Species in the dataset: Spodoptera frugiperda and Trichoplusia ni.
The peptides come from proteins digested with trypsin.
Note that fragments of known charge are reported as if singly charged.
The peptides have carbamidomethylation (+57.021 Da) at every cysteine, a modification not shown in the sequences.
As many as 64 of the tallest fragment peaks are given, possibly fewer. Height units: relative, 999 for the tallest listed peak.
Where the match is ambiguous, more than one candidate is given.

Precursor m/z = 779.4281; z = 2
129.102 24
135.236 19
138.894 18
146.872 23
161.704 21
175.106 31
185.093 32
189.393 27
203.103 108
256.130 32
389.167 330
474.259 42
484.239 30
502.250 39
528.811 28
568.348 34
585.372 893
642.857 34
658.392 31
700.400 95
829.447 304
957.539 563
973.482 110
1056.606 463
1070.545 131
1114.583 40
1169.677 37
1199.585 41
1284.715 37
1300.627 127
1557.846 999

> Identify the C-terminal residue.
R = arginine.

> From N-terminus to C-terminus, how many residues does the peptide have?
14 amino acid residues.

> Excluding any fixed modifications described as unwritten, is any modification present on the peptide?
No, none.

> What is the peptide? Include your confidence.
TTADIVKEDPLTVR (99%)

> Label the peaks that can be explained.
1557.85 precursor | 585.37 y5 | 957.54 y8 | 1056.61 y9 | 389.17 b4 | 829.45 y7 | 1070.55 b10 | 973.48 b9 | 203.10 b2 | 700.40 y6 | 474.26 a5 | 502.25 b5 | 1284.72 y11 | 1169.68 y10 | 642.86 y11++ | 568.35 y5-NH3 | 256.13 b3-H2O | 185.09 b2-H2O | 175.11 a2 | 484.24 b5-H2O | 528.81 y9++

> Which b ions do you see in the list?
b2, b4, b5, b9 and b10.

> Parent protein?
Exonuclease 3'-5' domain-containing protein 2 (LOC113493047, A0A7E5VEA2, Trichoplusia ni), residues 301 to 314.